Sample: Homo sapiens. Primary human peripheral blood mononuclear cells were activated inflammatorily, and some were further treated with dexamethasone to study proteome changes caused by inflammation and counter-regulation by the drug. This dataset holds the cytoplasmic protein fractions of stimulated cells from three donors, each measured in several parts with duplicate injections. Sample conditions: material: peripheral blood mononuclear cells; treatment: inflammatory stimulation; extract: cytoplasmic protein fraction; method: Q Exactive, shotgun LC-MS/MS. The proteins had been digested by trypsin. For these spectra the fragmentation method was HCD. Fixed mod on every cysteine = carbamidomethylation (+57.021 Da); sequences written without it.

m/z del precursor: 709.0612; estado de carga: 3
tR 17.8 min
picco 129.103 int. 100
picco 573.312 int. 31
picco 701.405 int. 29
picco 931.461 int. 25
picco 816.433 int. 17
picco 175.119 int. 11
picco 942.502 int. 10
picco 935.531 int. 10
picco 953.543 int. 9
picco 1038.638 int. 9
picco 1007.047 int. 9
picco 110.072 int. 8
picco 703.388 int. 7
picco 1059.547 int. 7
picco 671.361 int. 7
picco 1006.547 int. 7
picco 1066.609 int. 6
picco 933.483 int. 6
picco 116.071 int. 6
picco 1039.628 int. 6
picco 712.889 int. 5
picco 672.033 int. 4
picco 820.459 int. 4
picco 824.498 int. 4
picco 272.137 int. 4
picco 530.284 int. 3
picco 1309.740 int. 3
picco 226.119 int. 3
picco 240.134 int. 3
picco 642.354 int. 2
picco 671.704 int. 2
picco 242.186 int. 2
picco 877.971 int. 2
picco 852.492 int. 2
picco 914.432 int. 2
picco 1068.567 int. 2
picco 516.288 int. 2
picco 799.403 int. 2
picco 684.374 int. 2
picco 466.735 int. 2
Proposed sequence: IKEDRPITIKDDKGNLNR
Probability correct: 0.99
Mods: none; Calculated mass: 2124.1651 Da; Matched intensity: 60%; Order taken from the database: P6-I7, N15-N17
Labelled peaks:
175.119 y1
516.288 y4
573.312 y5
701.405 y6
816.433 y7
931.461 y8
1059.547 y9
530.284 y9++
820.459 y14++
877.971 y15++
942.502 y16++
1006.547 y17++
242.186 b2
642.354 b5
852.492 b7
953.543 b8
1066.609 b9
1309.740 b11
712.889 b12++
272.137 y2-NH3
684.374 y6-NH3
799.403 y7-NH3
914.432 y8-NH3
933.483 y16-H2O++
935.531 b8-H2O
824.498 a7
703.388 parent-NH3+++
1007.047 y17++ 13C